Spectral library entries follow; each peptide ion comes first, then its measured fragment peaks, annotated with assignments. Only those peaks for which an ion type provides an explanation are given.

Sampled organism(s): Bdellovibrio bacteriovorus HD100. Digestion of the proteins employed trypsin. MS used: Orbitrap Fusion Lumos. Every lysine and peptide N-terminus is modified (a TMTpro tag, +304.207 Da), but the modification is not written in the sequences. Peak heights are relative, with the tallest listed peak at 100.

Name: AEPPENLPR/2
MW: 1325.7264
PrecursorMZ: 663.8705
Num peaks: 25
255.145 13 y2-NH3
272.172 10 y2
305.214 5 tag ion
324.153 3 EPP internal
341.147 3 PEN internal
348.257 4 a1
376.252 19 b1
385.257 4 y3
411.728 2 y7++
438.198 10 PPEN internal
477.299 7 a2
482.270 4 y4-NH3
499.298 24 y4
505.294 41 b2
551.280 10 PPENL internal
602.347 6 b3
655.361 3 precursor-NH3++
725.394 3 y6
805.420 16 y7-NH3
822.446 100 y7
828.441 10 b5
933.478 2 y8-H2O
942.482 14 b6
951.492 9 y8
1055.571 5 b7
Est. probability: 99%

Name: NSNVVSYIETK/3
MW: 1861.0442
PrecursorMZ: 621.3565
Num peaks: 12
305.215 21 tag ion
419.258 10 b1
451.319 100 y1
552.365 39 y2
663.402 13 y3-H2O
681.408 37 y3
719.401 45 b4
794.496 11 y4
818.468 22 b5
887.487 29 b6-H2O
905.498 8 b6
1044.589 14 y6
Est. probability: 99%

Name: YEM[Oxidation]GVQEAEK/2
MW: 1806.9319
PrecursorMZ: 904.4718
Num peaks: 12
305.215 7 tag ion
440.282 10 a1
451.320 24 y1
468.277 14 b1
597.320 9 b2
651.400 17 y3
780.448 6 y4
836.448 9 b5-CH4SO
872.474 100 precursor-CH4SO++
908.502 10 y5
1064.587 7 y7
1147.628 9 y8-CH4SO
Est. probability: 99%

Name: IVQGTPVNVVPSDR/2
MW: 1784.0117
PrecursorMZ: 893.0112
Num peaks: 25
175.118 30 y1
305.214 29 tag ion
311.172 7 PVN internal
390.303 38 a1
418.298 100 b1
457.203 23 y4-NH3
474.230 72 y4
517.366 46 b2
573.297 19 y5
645.422 35 b3
672.368 8 y6
775.495 15 a5
786.405 9 y7
803.497 41 b5
884.497 18 precursor-NH3++
982.530 42 y9
999.619 8 b7
1083.578 16 y10
1113.665 15 b8
1140.593 46 y11
1212.725 21 b9
1251.630 19 y12-NH3
1268.662 32 y12
1311.792 18 b10
1367.725 89 y13
Est. probability: 99%

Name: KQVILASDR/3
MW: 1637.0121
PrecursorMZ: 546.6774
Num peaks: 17
175.119 100 y1
273.119 9 y2-NH3
305.215 15 tag ion
360.151 9 y3-NH3
369.262 18 b1++
377.180 7 y3
433.293 34 b2++
448.215 18 y4
482.827 60 b3++
539.368 70 b4++
595.911 35 b5++
631.428 20 b6++
674.383 30 y6
674.941 9 b7++
732.456 37 b8++
883.502 7 y8-H2O
901.510 53 y8
Est. probability: 99%

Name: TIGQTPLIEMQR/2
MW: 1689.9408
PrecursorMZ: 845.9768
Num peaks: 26
286.150 20 y2-NH3
303.178 11 y2
305.214 25 tag ion
312.194 12 TPL internal
378.266 35 a1
406.261 100 b1
434.217 61 y3
453.268 20 PLIE internal
491.354 14 a2
501.332 13 b2-H2O
519.346 56 b2
563.259 21 y4
576.365 20 b3
584.309 15 PLIEM internal
704.424 39 b4
777.478 15 a5
805.467 70 b5
886.479 63 y7
987.525 20 y8
1015.609 26 b7
1098.558 13 y9-NH3
1128.701 13 b8
1129.705 18 b8 iso1
1172.606 28 y10
1285.691 34 y11
1388.764 17 b10
Est. probability: 99%